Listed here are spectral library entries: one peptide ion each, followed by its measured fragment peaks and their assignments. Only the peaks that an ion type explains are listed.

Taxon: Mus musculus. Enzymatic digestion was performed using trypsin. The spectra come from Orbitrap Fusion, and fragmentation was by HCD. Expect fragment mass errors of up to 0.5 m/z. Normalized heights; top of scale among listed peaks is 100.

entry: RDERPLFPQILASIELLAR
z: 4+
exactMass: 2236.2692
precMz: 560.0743
Mz: [129.17,175.11,201.14,228.11,246.13,359.14,472.33,570.47,601.41,613.34,627.04,683.87,719.02,753.62,762.46,801.47,872.49,873.56,985.61]
height: [9,11,5,5,10,13,25,100,49,32,78,22,25,35,39,15,29,12,4]
label: ["a1","y1","b3++","y2-H2O","y2","y3","y4","b9++","y5","y16+++","b10++","b11++","b12++","b13-H2O++","b13++","y7","y8","y8 iso1","y9"]
Probability: 99%

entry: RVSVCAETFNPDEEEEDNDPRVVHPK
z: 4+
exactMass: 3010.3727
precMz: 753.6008
Mz: [146.99,244.07,416.89,474.24,545.12,616.29,635.82,653.43,745.30,828.41,832.52,833.53,846.46,847.45,930.43,931.37,953.15,993.39,1010.26,1061.44,1107.55,1108.58,1158.52,1159.51,1305.53]
height: [8,34,94,13,18,16,37,83,42,24,44,14,50,19,62,31,99,24,23,34,34,18,100,63,7]
label: ["y1","y2","y7++","y8++","b5","b6","y16+++","y11++","b7","b8-H2O","y7","y7 iso1","b8","b8 iso1","y8-NH3","y8-NH3 iso1","y16++","b9","y17++","y9","b10","b10 iso1","y10-H2O","y10-H2O iso1","y11"]
Probability: 99%

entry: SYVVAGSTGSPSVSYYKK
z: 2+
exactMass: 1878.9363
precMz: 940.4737
Mz: [136.08,147.08,223.20,251.01,275.25,322.11,350.17,351.17,421.24,438.22,449.24,492.22,520.22,601.39,680.83,688.42,766.05,815.57,874.51,891.29,931.30,971.56,972.61,1058.46,1115.62,1116.60,1216.65,1285.65,1303.69,1304.75,1360.66,1361.72,1431.72,1432.70,1530.79,1531.79]
height: [6,9,28,68,10,8,100,6,21,8,24,7,17,8,10,26,22,14,14,8,15,31,14,7,40,15,14,6,17,15,46,36,51,33,20,8]
label: ["immonium Y","y1","a2","b2","y2","a3","b3","b3 iso1","a4 or y3-NH3","y3","b4","a5","b5","y4","y13++","y5","y15++","y16++","y7","b10-H2O","prec-H2O++","y8","y8 iso1","y9","y10","y10 iso1","y11","y12-H2O","y12","y12 iso1","y13","y13 iso1","y14","y14 iso1","y15","y15 iso1"]
Probability: 99%